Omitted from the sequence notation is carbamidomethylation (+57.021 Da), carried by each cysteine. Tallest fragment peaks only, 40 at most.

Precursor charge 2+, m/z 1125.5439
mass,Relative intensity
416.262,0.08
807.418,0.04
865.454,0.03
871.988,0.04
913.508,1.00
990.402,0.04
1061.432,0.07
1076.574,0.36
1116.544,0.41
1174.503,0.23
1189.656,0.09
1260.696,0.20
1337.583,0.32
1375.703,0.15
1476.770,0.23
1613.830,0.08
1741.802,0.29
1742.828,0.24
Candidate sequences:
- MTFAGEHTDALYPGTLEGALR [good]
Molecular formula: C99H152N26O32S
Calculated mass: 2249.0787 Da
Error: -2.4 ppm
Bonds covered: 7 of 20
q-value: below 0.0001
Source protein: Tryptophan 2-monooxygenase (PP_4983, Q88D45)
Protein's organism: Pseudomonas putida
Residues the ladder does not order: M1-E6, T8-D9, P13-E17, G18-R21
Interpreted peaks:
* 416.262 = y4
* 913.508 = y9
* 1076.574 = y10
* 1189.656 = y11
* 1260.696 = y12
* 1476.770 = y14
* 1613.830 = y15
* 807.418 = y15²⁺
* 990.402 = b9
* 1061.432 = b10
* 1337.583 = b12
* 1116.544 = precursor-H2O²⁺

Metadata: The sample was prepared from Pseudomonas putida KT2440. Recorded for this sample: strain: PaW85 (KT2440 isogenic); material: whole cells; genotype: wild type; medium: M9 glucose + casamino acids; time: mid-log phase. Protein digestion was performed with trypsin. Instrument used: LTQ Orbitrap XL.